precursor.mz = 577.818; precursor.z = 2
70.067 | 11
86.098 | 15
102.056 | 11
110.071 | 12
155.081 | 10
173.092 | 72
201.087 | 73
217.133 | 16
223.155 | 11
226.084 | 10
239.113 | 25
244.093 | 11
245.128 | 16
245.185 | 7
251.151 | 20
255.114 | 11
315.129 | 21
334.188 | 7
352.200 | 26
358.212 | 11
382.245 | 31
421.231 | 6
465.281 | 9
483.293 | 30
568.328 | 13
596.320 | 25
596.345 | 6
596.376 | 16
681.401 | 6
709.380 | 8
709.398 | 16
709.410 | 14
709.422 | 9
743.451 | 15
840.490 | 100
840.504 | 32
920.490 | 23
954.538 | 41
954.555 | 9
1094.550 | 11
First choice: AENPFLTHLI (prob. 99%)
Modifications: none; Calculated mass: 1153.6132 Da; Bonds covered: 7 of 9; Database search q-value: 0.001; From protein: Protein kinase C delta type (PRKCD, Q05655); Residues: 405-414; Organism: Homo sapiens; Measured neutral mass: 1153.621 Da; Stretches of unproven order: A1-E2
Annotation: 245.185: y2; 382.245: y3; 483.293: y4; 596.376: y5; 743.451: y6; 840.504: y7; 954.538: y8; 201.087: b2; 315.129: b3; 465.281: y4-H2O; 173.092: a2; 217.133: internal-PF-CO; 223.155: internal-HL-CO; 226.084: internal-EN-H2O; 239.113: internal-TH; 244.093: internal-EN; 245.128: internal-PF; 251.151: internal-HL; 334.188: internal-LTH-H2O; 352.200: internal-LTH; 358.212: internal-PFL; 596.320: internal-PFLTH; 709.398: internal-PFLTHL; 70.067: Imm-P; 86.098: Imm-L/I; 102.056: Imm-E; 110.071: Imm-H

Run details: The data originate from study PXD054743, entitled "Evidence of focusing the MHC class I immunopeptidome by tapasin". organism=Homo sapiens. Sample details: strain: LCL 721.220; material: B-lymphoblast cell line; genotype: HLA-B*44:02 with tapasin; extract: MHC class I immunoaffinity purified peptides, acid eluted; fraction: 6. Enzyme: none (no digestion step). The mass spectrometer was TripleTOF 5600.